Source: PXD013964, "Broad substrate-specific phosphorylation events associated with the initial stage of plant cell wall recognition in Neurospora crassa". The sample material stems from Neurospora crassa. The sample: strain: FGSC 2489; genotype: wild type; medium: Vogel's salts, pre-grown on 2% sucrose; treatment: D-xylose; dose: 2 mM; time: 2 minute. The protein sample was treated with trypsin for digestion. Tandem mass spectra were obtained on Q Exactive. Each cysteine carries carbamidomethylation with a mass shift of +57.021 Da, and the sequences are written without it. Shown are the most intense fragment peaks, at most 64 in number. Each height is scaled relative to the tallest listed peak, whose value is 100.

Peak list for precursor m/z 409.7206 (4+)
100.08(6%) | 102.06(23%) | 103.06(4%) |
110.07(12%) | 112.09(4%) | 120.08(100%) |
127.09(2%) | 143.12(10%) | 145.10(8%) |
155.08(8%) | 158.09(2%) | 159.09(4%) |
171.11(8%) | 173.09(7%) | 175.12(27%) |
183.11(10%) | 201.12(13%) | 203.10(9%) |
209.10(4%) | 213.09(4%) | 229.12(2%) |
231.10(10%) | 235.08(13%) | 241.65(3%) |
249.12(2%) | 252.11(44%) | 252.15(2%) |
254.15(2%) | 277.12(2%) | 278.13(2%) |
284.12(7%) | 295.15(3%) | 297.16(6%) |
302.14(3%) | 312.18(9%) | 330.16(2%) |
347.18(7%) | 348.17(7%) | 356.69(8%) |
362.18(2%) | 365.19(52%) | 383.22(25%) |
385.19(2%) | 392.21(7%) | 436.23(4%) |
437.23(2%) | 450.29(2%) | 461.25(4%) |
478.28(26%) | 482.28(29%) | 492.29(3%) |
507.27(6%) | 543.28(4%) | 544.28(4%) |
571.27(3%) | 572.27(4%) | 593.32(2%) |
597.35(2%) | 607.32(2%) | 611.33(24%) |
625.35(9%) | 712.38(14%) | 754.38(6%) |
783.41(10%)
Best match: NHLLFEVATEVAHR
Posterior probability: 99%
Molecular formula: C73H114N22O21; Calculated monoisotopic mass: 1634.8529 Da; Precursor mass error: +0.2 ppm; Intensity explained: 89%; From protein: Glycogen [starch] synthase (gsy-1, O93869); Position in protein: 13-26; Species: Neurospora crassa; Observed mass: 1634.853 Da
Assigned peaks: F immonium (120.08), b3 (365.19), b2 (252.11), y4 (482.28), y1 (175.12), b4 (478.28), y3 (383.22), y5 (611.33), E immonium (102.06), y6 (712.38), internal-EV-CO (201.12), b2-NH3 (235.08), H immonium (110.07), internal-TE (231.10), internal-VA-CO (143.12), y7 (783.41), y2 (312.18), b5 (625.35), internal-TE-CO (203.10), internal-AT-CO (145.10), internal-VA (171.11), y6++ (356.69), internal-AT-H2O (155.08), internal-AT (173.09), b3-NH3 (348.17), internal-ATE-H2O (284.12), b3-H2O (347.18), y7++ (392.21), y5-H2O++ (297.16), b6 (754.38), internal-TE-H2O (213.09), b4-NH3 (461.25), R-NH3 immonium (112.09), internal-AH (209.10), y2-NH3 (295.15), y4++ (241.65), internal-ATE (302.14), y1-NH3 (158.09), y5-H2O (593.32), a5 (597.35), internal-EV (229.12), a4 (450.29)